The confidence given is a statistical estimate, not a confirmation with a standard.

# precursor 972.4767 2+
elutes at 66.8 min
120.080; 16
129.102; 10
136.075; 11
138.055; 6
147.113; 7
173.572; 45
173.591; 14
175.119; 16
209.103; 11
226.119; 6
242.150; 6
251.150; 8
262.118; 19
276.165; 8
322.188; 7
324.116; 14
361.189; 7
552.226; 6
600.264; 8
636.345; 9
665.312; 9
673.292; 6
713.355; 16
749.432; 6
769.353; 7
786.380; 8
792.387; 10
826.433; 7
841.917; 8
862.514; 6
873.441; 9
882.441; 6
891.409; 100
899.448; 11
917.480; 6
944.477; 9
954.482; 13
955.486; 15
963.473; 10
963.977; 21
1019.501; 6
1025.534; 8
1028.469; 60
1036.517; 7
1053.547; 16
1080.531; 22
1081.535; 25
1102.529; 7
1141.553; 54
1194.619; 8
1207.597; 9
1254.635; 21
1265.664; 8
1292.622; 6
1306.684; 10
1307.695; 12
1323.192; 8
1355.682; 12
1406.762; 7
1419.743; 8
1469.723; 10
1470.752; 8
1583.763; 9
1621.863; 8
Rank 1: FNVNNTILHPEIVEC(+45.99)R (99%)
Formula: C84H134N24O25S2; Theoretical neutral mass: 1942.9393 Da; Error: -0.3 ppm; Explained intensity: 52%; Bond coverage: 12 of 15; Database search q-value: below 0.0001; From protein: Xaa-Pro dipeptidase (Pepd, Q11136); Organism: Mus musculus; Measured neutral mass: 1942.939 Da; Stretches of unproven order: F1-N2, P10-E11, V13-E14
Peak labels: 891.41 [y7], 1028.47 [y8], 1141.55 [y9], 963.98 [precursor-H2O(2+) 13C], 1254.64 [y10], 262.12 [b2], 175.12 [y1], 120.08 [immonium F], 1053.55 [b9], 324.12 [y2], 1355.68 [y11], 963.47 [precursor-H2O(2+)], 1469.72 [y12], 792.39 [y13(2+)], 1583.76 [y13], 665.31 [y5], 251.15 [LH internal], 841.92 [y14(2+)], 786.38 [b7-NH3], 361.19 [b3], 1036.52 [b9-NH3], 552.23 [y4], 673.29 [b6-NH3]

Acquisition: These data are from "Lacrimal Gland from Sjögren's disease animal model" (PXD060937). The sample under study is from Mus musculus. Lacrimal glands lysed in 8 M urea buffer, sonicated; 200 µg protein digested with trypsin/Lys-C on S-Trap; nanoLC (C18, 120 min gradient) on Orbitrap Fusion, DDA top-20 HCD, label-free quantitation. The sample: material: lacrimal gland; strain: NOR/LtJ (NOD-derived); health: Sjögren's disease model (dry eye); time: 38 weeks of age; extract: urea lysate, S-Trap tryptic digest. Digestion was done with trypsin. Peptides were fragmented with HCD and the spectra were recorded on Orbitrap Fusion ETD.